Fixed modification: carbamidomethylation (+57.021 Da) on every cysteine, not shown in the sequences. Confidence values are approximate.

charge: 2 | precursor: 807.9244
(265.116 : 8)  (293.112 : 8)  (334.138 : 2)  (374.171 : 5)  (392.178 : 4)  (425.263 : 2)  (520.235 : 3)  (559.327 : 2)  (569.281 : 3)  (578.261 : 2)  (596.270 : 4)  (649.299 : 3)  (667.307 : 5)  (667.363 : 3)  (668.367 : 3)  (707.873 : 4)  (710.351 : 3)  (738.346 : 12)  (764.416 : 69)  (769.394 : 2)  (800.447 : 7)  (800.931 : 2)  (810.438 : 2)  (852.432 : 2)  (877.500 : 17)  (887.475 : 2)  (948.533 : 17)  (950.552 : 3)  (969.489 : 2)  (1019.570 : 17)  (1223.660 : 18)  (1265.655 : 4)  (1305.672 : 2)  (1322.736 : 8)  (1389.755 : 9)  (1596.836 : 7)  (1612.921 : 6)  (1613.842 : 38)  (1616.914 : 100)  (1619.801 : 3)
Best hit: EYVGFAALPNQLHR
Match confidence: 99%
Mods: none
Precursor error: +1.7 ppm
Intensity explained: 49%
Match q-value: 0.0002
Protein: Septin-1 (Septin1, P42209)
Residues: 4-17
What each peak is: a2 (265.116) | b2 (293.112) | b3-H2O (374.171) | b3 (392.178) | y3 (425.263) | b5-H2O (578.261) | b5 (596.270) | b6-H2O (649.299) | b6 (667.307) | y5 (667.363) | a7 (710.351) | b7 (738.346) | y6 (764.416) | y7 (877.500) | y8 (948.533) | y9 (1019.570) | y11 (1223.660) | y12 (1322.736)

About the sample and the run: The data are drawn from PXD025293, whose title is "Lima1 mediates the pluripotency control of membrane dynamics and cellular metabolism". The sample comes from Mus musculus. Proteins were cut into peptides with trypsin. MS used: timsTOF Pro. Where isotope peaks gave a fragment's charge, it was converted to its singly charged m/z.